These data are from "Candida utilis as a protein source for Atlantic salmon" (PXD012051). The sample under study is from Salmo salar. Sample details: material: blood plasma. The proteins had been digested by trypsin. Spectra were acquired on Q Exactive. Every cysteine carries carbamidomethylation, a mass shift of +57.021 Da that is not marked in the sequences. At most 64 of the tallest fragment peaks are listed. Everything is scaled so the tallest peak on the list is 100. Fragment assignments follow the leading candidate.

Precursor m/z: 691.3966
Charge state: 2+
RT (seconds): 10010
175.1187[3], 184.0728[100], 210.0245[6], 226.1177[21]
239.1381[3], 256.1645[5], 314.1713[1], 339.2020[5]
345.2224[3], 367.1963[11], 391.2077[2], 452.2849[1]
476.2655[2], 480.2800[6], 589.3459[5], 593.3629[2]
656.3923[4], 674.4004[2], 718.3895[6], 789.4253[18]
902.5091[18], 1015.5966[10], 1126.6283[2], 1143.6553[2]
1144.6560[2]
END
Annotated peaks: 175.1187 (y1), 345.2224 (y3), 476.2655 (y4), 589.3459 (y5), 718.3895 (y6), 789.4253 (y7), 902.5091 (y8), 1015.5966 (y9), 1143.6553 (y10), 239.1381 (b2), 367.1963 (b3), 480.2800 (b4), 593.3629 (b5), 1126.6283 (y10-NH3), 339.2020 (a3), 452.2849 (a4), 314.1713 (int. IAE), 1144.6560 (y10 M+1)
Possible peptides: {"[+27.9949]-IPQLIAEIMGLR": "85%"}
Elemental formula: C62H108N16O17S | Calculated mass: 1380.7799 Da | Intensity explained: 42% | Protein match: Leucine-rich repeat-containing protein DDB_G0290503 isoform X1 (LOC106569441, A0ABM3CUI0) | Taxon: Salmo salar | Order not fixed by the main ion series: I1-P2, G10-L11